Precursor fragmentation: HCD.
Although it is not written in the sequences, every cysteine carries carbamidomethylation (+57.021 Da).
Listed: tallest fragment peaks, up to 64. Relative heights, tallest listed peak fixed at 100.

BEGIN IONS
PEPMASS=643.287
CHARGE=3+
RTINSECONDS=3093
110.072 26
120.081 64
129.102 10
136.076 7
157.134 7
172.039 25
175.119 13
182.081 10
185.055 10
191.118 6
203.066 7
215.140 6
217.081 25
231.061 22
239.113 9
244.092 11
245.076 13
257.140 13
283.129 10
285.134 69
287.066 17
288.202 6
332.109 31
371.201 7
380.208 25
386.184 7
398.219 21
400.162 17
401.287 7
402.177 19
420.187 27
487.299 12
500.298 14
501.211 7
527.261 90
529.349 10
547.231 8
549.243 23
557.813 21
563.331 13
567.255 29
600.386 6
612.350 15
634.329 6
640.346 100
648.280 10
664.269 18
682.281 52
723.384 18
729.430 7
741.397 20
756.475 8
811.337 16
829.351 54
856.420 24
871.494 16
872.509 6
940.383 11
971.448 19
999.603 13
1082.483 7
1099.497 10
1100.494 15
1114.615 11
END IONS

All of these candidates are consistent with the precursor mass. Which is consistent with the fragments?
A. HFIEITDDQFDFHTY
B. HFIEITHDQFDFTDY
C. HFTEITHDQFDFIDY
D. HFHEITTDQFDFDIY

HFIEITDDQFDFHTY, option A. Totals of matched b and y ions: 15 for A, 7 for B, 3 for C and 2 for D.

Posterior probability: 0.99
Fragment assignments: 640.346 -> b5, 527.261 -> b4, 285.134 -> b2, 120.081 -> imm(F), 829.351 -> y6, 682.281 -> y5, 332.109 -> internal TDD, 567.255 -> y4, 420.187 -> y3, 110.072 -> imm(H), 217.081 -> internal TD, 380.208 -> b3-H2O, 856.420 -> b7, 549.243 -> y4-H2O, 231.061 -> internal DD, 398.219 -> b3, 741.397 -> b6, 971.448 -> b8, 402.177 -> y3-H2O, 664.269 -> y5-H2O, 723.384 -> b6-H2O, 400.162 -> internal DFH, 811.337 -> y6-H2O, 612.350 -> a5, 257.140 -> a2, 244.092 -> internal DQ, 940.383 -> y7-NH3, 182.081 -> y1, 1099.497 -> b9, 283.129 -> y2, 239.113 -> internal HT, 547.231 -> internal FDFH, 371.201 -> b6++, 501.211 -> internal DFHT, 386.184 -> internal FHT, 136.076 -> imm(Y), 203.066 -> internal DD-CO, 1082.483 -> b9-NH3, 215.140 -> internal IT